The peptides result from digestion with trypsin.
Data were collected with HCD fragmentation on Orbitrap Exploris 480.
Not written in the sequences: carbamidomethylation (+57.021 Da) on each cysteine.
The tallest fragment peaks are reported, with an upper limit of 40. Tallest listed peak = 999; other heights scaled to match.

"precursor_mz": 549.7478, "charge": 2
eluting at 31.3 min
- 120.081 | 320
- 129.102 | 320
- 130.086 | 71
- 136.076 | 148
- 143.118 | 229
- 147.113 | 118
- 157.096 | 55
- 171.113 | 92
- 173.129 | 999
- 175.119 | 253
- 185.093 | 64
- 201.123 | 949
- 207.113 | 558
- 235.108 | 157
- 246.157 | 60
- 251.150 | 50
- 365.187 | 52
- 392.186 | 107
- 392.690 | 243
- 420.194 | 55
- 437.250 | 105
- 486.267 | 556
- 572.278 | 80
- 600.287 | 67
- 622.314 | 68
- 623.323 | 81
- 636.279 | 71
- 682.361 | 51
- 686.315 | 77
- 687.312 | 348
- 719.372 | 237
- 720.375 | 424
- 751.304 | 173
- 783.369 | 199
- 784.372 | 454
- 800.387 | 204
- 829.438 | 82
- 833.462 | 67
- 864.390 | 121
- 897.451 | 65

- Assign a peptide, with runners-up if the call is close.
  - SFLDM(ox)NEAR (prob. 99%)

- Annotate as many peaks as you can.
  immonium F at 120.081, y1+ at 175.119, a2+ at 207.113, b2+ at 235.108, y2+ at 246.157, y5-CH4SO+ at 572.278, y5+ at 636.279, y6-CH4SO+ at 687.312, y6+ at 751.304, y7-CH4SO+ at 800.387, y7+ at 864.390

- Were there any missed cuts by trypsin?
  None present.

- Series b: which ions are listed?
  b2.

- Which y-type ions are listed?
  y1, y2, y5, y6 and y7.

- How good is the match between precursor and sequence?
  The m/z calculates to 549.7479, so the error is -0.1 ppm.